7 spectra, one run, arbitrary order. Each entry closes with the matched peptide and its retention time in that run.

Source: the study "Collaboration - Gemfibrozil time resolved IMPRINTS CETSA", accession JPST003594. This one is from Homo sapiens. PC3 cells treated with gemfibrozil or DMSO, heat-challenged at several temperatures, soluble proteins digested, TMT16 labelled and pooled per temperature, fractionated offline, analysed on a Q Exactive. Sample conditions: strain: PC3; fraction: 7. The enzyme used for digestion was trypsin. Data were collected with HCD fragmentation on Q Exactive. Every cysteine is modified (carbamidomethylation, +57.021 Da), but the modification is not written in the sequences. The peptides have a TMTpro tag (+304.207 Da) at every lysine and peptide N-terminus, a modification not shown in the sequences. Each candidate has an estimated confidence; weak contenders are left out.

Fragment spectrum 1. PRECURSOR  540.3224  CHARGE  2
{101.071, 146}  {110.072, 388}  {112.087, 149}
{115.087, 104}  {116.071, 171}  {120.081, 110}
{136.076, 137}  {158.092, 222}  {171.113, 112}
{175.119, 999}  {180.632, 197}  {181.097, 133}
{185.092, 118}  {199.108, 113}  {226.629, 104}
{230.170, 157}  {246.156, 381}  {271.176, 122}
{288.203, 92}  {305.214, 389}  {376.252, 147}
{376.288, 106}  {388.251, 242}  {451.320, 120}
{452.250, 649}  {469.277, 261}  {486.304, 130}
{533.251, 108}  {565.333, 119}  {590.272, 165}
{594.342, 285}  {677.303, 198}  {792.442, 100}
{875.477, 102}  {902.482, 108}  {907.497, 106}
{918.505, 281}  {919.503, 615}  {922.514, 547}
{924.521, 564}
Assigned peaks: 175.12 y1, 288.20 y2, 486.30 y4, 594.34 b3, 792.44 b5, 158.09 y1-17, 271.18 y2-17, 469.28 y4-17, 112.09 imm(R-17), 305.21 whole tag
ID: TTSPTLR
Estimated confidence: fairly confident, 85%
Also possible: nothing close
Eluted at 29.1 min

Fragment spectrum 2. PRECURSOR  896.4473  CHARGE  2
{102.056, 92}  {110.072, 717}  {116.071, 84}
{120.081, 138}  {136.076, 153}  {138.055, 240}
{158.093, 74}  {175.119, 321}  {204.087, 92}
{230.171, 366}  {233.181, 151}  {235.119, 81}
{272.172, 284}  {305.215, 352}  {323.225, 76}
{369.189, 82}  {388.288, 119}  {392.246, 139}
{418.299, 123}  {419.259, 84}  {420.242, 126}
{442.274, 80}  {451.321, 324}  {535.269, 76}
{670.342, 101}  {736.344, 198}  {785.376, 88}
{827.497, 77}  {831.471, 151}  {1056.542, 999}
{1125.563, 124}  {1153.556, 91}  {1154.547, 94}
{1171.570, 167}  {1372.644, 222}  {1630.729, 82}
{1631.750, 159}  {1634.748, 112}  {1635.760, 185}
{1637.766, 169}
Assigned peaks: 175.12 y1, 272.17 y2, 670.34 y5, 1056.54 y8, 1171.57 y9, 1372.64 y11, 420.24 b1, 736.34 b4, 158.09 y1-17, 369.19 y3-17, 1154.55 y9-17, 392.25 a1, 110.07 imm(H), 120.08 imm(F), 305.22 whole tag
ID: DSNN[+0.9840]LCLHFNPR
Estimated confidence: fairly confident, 90%
Also possible: nothing close
Eluted at 44.8 min

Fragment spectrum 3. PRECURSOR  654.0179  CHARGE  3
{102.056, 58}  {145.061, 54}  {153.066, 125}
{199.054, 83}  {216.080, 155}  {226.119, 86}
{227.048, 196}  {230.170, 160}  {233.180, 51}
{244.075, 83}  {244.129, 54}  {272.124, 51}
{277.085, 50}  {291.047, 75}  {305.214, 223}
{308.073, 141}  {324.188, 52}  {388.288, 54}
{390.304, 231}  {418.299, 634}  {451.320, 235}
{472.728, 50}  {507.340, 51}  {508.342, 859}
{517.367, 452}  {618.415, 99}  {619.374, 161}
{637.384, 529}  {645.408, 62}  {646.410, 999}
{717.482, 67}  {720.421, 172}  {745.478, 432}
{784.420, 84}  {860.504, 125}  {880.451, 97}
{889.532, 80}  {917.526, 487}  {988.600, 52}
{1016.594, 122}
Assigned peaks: 451.32 y1, 508.34 y2, 637.38 y3, 784.42 y4, 472.73 y5^2, 418.30 b1, 517.37 b2, 646.41 b3, 745.48 b4, 860.50 b5, 917.53 b6, 1016.59 b7, 619.37 y3-18, 720.42 y4-64, 880.45 y5-64, 390.30 a1, 618.42 a3, 717.48 a4, 889.53 a6, 988.60 a7, 272.12 internal VN[+0.9840]G, 277.09 internal M[+15.9949]E, 308.07 internal CM[+15.9949], 102.06 imm(E), 305.21 whole tag
ID: IVEVN[+0.9840]GVCM[+15.9949]EGK
Estimated confidence: confident, 99%
Also possible: nothing close
Eluted at 49.7 min

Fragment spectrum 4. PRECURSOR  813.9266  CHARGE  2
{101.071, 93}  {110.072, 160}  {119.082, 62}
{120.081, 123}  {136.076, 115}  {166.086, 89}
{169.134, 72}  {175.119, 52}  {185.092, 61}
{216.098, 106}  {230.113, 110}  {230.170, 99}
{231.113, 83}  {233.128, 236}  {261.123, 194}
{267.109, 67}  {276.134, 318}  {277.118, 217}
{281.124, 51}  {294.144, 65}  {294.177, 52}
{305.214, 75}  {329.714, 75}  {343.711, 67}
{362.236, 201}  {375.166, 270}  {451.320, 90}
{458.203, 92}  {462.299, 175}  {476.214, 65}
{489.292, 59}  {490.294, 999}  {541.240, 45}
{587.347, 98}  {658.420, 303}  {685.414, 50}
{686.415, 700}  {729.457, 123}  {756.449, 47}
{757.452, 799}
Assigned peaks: 166.09 y1, 294.14 y2, 362.24 b1, 490.29 b2, 587.35 b3, 686.42 b4, 757.45 b5, 276.13 y2-18, 277.12 y2-17, 462.30 a2, 658.42 a4, 729.46 a5, 216.10 internal NT, 230.11 internal TQ, 233.13 internal PY-28, 261.12 internal PY, 375.17 internal PYN, 476.21 internal PYNT, 101.07 imm(Q), 120.08 imm(F), 136.08 imm(Y), 305.21 whole tag
ID: GQPVAPYNTTQF
Estimated confidence: confident, 99%
Also possible: nothing close
Eluted at 55.0 min

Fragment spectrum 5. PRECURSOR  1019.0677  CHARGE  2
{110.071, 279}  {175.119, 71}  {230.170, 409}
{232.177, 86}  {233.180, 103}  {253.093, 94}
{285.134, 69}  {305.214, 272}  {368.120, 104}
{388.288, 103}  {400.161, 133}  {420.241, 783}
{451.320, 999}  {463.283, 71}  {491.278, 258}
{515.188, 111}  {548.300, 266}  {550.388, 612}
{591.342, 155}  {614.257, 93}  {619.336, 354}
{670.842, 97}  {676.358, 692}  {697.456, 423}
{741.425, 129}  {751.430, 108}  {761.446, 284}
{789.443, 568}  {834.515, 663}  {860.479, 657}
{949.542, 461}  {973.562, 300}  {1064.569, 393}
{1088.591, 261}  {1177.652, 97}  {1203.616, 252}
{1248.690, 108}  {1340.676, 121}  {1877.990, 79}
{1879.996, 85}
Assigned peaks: 451.32 y1, 1177.65 y7, 1248.69 y8, 420.24 b1, 548.30 b2, 676.36 b3, 789.44 b4, 860.48 b5, 761.45 a4, 305.21 whole tag
ID: N[+0.9840]QQIARPSQEEK
Estimated confidence: fairly confident, 95%
Also possible: nothing close
Eluted at 52.8 min

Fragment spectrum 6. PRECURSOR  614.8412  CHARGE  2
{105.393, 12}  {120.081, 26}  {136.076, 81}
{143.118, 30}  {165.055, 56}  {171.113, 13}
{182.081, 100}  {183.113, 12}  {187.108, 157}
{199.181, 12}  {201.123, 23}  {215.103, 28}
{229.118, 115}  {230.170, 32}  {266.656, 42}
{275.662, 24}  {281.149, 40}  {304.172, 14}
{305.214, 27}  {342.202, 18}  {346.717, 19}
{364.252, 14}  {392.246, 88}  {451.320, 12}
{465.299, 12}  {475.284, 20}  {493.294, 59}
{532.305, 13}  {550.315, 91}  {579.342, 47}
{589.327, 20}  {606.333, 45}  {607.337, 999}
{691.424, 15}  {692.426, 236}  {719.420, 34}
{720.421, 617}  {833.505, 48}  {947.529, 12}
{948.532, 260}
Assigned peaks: 182.08 y1, 281.15 y2, 392.25 b1, 493.29 b2, 550.32 b3, 607.34 b4, 720.42 b5, 833.51 b6, 948.53 b7, 475.28 b2-18, 532.31 b3-18, 589.33 b4-18, 364.25 a1, 465.30 a2, 579.34 a4, 692.43 a5, 606.33 prec-17^2, 143.12 internal GI-28, 171.11 internal GI, 187.11 internal DV-28, 201.12 internal LD-28, 215.10 internal DV, 229.12 internal LD, 342.20 internal ILD, 136.08 imm(Y), 305.21 whole tag
ID: STGGILDVY
Estimated confidence: confident, 99%
Also possible: nothing close
Eluted at 63.4 min

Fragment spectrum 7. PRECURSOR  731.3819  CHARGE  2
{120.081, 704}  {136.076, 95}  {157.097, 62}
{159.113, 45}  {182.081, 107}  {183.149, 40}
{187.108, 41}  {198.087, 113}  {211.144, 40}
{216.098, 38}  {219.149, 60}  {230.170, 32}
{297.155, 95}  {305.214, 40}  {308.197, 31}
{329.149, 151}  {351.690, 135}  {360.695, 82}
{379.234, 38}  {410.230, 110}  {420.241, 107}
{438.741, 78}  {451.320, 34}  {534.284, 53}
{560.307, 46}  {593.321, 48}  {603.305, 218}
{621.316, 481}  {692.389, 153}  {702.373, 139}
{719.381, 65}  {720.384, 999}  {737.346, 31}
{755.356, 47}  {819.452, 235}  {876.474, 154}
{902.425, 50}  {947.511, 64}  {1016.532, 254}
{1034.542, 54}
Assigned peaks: 182.08 y1, 329.15 y2, 420.24 b1, 534.28 b3, 621.32 b4, 720.38 b5, 819.45 b6, 876.47 b7, 947.51 b8, 1034.54 b9, 603.31 b4-18, 702.37 b5-18, 1016.53 b9-18, 593.32 a4, 692.39 a5, 157.10 internal VG, 159.11 internal SV-28, 187.11 internal SV, 198.09 internal GAS-18, 216.10 internal GAS, 120.08 imm(F), 136.08 imm(Y), 305.21 whole tag
ID: DGGSVVGASVFY
Estimated confidence: confident, 99%
Also possible: nothing close
Eluted at 65.0 min